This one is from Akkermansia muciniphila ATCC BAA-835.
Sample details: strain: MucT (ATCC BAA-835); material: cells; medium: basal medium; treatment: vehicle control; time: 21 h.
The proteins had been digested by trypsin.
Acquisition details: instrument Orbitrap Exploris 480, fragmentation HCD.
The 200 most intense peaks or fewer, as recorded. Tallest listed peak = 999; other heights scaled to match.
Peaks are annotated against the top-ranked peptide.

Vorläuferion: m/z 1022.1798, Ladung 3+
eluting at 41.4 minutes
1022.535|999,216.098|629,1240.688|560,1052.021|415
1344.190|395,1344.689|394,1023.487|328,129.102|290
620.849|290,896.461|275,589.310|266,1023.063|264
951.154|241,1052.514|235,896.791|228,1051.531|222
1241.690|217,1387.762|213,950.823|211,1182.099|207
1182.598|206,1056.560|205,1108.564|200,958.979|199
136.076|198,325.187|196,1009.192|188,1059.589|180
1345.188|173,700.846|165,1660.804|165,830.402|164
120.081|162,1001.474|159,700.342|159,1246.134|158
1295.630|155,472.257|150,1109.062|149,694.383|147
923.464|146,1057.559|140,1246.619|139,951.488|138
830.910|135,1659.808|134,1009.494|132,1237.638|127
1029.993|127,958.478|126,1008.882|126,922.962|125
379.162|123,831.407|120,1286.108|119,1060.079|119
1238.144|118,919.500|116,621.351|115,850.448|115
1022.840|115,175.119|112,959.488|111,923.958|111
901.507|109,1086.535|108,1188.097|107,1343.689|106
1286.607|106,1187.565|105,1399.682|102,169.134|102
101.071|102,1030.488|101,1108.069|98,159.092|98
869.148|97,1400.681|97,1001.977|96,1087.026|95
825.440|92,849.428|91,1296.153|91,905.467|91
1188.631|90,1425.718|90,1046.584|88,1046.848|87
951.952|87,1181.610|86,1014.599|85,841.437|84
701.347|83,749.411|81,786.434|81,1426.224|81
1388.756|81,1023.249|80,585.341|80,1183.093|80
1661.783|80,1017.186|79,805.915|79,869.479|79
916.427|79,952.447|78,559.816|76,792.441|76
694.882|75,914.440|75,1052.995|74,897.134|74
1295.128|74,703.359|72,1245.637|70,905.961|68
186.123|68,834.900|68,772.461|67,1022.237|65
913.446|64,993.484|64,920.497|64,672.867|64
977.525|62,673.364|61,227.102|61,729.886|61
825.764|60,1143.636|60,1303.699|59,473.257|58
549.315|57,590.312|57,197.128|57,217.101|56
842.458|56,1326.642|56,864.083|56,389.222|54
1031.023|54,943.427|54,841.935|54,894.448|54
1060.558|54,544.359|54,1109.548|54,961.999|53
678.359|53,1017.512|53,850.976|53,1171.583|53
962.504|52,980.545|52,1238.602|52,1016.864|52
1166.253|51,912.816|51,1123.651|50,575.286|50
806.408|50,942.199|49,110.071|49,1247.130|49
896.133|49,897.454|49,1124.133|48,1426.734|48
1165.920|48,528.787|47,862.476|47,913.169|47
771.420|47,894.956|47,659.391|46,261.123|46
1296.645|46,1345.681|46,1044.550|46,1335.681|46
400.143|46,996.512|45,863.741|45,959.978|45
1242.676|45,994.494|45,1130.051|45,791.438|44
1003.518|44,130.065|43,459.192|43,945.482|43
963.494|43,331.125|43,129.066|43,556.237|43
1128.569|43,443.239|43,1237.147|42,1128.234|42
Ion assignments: 101.071 = imm Q, 110.071 = imm H, 120.081 = imm F, 136.076 = imm Y, 159.092 = imm W, 175.119 = y1, 216.098 = b2, 217.101 = b2 M+1, 325.187 = internal PVQ, 379.162 = b3, 389.222 = internal QFI, 443.239 = internal WAGK, 459.192 = b4-NH3, 472.257 = internal PVQF, 473.257 = internal PVQF M+1, 528.787 = y9²⁺, 549.315 = y4, 575.286 = b5, 585.341 = internal PVQFI, 678.359 = y5, 700.342 = y12²⁺, 700.846 = y12²⁺ M+1, 701.347 = y12²⁺ M+2, 771.420 = internal PVQFIW, 791.438 = y6, 830.402 = y14²⁺, 830.910 = y14²⁺ M+1, 831.407 = y14²⁺ M+2, 862.476 = y7, 894.448 = y15²⁺, 894.956 = y15²⁺ M+1, 914.440 = y16-NH3²⁺, 919.500 = y8, 920.497 = y8 M+1, 922.962 = y16²⁺, 923.464 = y16²⁺ M+1, 923.958 = y16²⁺ M+2, 945.482 = b8-H2O, 958.478 = y17²⁺, 958.979 = y17²⁺ M+1, 959.488 = y17²⁺ M+2, 963.494 = b8, 1056.560 = y9, 1057.559 = y9 M+1, 1108.069 = y19²⁺, 1108.564 = y19²⁺ M+1, 1109.062 = y19²⁺ M+2, 1171.583 = y10, 1245.637 = y21²⁺, 1246.134 = y21²⁺ M+1, 1343.689 = y23²⁺, 1399.682 = y12, 1400.681 = y12 M+1, 1659.808 = y14, 1660.804 = y14 M+1
Proposed peptides:
* TNYPVQFIWAGKPYPMDHGAIEIFNR: 99%
Modified residues: none | Elemental formula: C144H206N36O37S | Theoretical neutral mass: 3063.5065 Da | Error: +3.6 ppm | Share of listed intensity explained: 28% | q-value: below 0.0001 | Protein match: Alpha-glucan phosphorylase (Amuc_0235, B2UMC9) | Residues: 381-406
Likely also present: DFRGLPYKSFDGNGNYAVGISDQSIFPEIELDQIKR (4+, m/z 1023.02): 544.359 = y4, 589.310 = b5, 849.428 = b7, 901.507 = y7, 977.525 = b8, 1014.599 = y8, 1143.636 = y9, 1240.688 = y10, 1326.642 = b11, 1387.762 = y11